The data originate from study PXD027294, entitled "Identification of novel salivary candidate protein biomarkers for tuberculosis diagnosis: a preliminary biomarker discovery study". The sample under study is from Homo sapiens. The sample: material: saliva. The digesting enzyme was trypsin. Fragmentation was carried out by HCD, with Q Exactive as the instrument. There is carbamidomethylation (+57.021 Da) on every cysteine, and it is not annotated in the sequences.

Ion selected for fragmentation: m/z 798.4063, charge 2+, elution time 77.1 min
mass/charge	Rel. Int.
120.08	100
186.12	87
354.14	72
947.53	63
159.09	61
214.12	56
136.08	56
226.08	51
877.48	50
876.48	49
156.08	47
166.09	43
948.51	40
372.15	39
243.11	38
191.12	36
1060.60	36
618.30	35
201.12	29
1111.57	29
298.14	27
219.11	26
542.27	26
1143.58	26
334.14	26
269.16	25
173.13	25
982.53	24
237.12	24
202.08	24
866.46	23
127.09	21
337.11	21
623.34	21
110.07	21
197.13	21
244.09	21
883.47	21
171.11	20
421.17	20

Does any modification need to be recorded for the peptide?
No, none to report.

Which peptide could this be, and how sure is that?
ENQLEVLEVSWLH, 99%

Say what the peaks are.
b3-H2O: 354.14
imm(W): 159.09
b2-H2O: 226.08
y1: 156.08
b3: 372.15
y9: 1111.57
y4: 542.27
y2: 269.16
y8: 982.53
imm(H): 110.07
b2: 244.09
y7: 883.47

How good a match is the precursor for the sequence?
-0.7 ppm, based on a calculated m/z of 798.4068.

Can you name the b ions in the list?
b2 and b3.

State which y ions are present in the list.
y1, y2, y4, y7, y8 and y9.

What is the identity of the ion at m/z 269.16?
m/z 269.16 is assigned as y2, that is, the last 2 residues (LH), charge 1+.